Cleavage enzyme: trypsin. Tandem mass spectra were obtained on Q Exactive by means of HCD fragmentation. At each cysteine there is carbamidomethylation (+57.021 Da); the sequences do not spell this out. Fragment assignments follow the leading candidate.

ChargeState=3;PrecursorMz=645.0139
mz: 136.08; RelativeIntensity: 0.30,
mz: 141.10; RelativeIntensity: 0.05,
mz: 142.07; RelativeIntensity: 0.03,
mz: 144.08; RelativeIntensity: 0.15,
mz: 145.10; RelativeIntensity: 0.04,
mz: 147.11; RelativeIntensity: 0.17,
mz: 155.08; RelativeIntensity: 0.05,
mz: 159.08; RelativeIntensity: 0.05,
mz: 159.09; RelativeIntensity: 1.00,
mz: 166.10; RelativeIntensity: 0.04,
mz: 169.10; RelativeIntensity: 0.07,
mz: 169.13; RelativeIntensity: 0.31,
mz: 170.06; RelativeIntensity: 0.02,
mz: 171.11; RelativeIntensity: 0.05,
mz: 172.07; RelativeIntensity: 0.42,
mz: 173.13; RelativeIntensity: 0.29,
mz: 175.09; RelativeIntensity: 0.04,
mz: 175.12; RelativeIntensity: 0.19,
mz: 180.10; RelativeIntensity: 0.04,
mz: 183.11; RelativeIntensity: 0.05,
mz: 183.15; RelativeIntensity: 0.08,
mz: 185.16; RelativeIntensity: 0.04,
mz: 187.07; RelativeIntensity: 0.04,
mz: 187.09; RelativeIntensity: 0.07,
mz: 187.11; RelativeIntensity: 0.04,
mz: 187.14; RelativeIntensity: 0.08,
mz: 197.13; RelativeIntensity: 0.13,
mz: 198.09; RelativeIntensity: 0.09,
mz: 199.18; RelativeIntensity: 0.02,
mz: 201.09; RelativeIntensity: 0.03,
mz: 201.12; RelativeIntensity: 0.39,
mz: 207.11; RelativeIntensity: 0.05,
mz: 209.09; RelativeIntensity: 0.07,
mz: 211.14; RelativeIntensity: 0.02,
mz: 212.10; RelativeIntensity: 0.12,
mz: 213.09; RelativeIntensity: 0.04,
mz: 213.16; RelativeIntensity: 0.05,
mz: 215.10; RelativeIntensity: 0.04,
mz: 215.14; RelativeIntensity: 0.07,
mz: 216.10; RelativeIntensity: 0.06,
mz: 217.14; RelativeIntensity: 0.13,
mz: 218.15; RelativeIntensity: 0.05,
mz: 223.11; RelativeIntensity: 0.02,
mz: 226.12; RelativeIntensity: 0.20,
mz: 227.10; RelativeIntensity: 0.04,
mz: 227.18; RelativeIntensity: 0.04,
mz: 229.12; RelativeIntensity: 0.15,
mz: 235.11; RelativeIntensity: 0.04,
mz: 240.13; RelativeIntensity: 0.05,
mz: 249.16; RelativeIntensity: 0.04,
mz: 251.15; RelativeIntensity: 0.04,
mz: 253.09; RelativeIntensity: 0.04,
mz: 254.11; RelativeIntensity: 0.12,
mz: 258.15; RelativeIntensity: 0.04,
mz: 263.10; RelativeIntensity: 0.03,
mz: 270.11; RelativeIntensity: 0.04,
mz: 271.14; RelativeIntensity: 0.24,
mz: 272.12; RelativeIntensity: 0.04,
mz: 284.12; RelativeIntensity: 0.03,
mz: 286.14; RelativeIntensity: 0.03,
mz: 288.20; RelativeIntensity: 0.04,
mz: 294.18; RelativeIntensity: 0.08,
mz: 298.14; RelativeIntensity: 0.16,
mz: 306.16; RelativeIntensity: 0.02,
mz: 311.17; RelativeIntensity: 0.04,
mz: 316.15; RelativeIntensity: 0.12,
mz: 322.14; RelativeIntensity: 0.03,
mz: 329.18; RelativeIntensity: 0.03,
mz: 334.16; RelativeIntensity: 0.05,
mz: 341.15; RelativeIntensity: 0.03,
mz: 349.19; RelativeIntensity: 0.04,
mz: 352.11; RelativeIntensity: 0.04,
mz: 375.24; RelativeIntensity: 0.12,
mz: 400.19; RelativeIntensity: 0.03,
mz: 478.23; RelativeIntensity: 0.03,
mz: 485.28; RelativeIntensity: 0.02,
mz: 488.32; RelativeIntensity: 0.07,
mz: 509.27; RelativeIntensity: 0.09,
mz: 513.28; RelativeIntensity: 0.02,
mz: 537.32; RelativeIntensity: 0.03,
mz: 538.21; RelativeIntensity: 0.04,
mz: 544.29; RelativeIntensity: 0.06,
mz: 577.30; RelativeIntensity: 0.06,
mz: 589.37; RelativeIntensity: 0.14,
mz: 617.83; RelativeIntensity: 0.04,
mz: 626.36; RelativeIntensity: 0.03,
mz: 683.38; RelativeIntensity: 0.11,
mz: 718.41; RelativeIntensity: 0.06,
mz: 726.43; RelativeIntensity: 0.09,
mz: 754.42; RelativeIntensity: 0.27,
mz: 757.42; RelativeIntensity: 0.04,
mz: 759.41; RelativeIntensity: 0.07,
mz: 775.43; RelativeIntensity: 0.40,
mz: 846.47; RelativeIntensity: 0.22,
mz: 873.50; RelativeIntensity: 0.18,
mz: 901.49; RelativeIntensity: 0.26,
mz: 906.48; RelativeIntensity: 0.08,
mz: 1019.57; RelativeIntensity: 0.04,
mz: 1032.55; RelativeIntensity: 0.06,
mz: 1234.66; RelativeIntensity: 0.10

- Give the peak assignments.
  147.11 y1 +K, 294.18 y2 +F, 509.27 y4 +NT, 759.41 y6 +LH, 906.48 y7 +F, 1019.57 y8 +L, 1234.66 y11 +GSA, 617.83 y11^2, 172.07 b2 +NG, 271.14 b3 +V, 254.11 b3-NH3, 144.08 a2

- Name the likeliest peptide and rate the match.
  NGVDLSIGSALFLHNTFK, confident

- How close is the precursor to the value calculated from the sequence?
  The expected m/z is 645.0108, making the error +4.8 ppm.

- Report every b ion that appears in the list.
  b2 and b3.